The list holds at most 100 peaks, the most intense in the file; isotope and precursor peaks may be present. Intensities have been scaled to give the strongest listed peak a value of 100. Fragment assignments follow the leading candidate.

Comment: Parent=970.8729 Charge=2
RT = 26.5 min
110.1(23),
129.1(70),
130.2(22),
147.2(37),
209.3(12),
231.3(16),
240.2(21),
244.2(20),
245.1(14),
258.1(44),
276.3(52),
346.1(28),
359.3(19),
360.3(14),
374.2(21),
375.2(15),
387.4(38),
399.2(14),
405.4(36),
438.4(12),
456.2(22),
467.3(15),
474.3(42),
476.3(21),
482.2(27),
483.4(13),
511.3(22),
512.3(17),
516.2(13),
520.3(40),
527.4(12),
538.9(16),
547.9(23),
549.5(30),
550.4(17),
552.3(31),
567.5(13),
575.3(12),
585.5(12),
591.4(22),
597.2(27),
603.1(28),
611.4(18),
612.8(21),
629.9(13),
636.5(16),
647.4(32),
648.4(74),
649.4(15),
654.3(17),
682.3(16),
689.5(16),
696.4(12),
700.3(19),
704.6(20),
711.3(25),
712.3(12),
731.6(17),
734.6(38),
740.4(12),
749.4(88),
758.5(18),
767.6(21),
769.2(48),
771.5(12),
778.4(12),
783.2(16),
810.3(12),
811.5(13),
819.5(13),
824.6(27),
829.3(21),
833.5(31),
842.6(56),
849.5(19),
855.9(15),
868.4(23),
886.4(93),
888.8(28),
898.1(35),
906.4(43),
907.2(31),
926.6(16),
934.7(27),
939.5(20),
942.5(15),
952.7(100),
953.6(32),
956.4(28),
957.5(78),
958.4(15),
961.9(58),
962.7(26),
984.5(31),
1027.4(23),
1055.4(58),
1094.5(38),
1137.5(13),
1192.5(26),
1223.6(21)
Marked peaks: 147.2 (y1), 276.3 (y2), 405.4 (y3), 520.3 (y4), 591.4 (y5), 648.4 (y6), 749.4 (y7), 886.4 (y8), 957.5 (y9), 1094.5 (y10), 547.9 (y10^2), 1223.6 (y11), 734.6 (y13^2), 849.5 (y15^2), 942.5 (y17^2), 129.1 (b2), 244.2 (b3), 359.3 (b4), 474.3 (b5), 984.5 (b9), 1055.4 (b10), 1192.5 (b11), 647.4 (b12^2), 833.5 (b16^2), 868.4 (y8-H2O), 939.5 (y9-H2O), 456.2 (b5-H2O), 700.3 (b7-H2O), 829.3 (b8-H2O), 575.3 (a6), 956.4 (a9), 898.1 (b17^2 or y16-H2O^2), 961.9 (precursor-H2O^2), 110.1 (immonium H), 649.4 (y6+i), 958.4 (y9+i)
Candidate: GADDDEDEHAHTGADEEK [0.99]
Elemental formula: C75H109N23O38 | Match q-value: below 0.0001 | Order taken from the database: E6-D7

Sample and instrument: Sample details: organism: Salmonella enterica serovar Typhimurium; material: cells; medium: M9CA medium with glucose. enzyme=trypsin. These spectra were measured on Orbitrap Fusion Lumos. Fragment masses are of low resolution, good to about 0.5 m/z.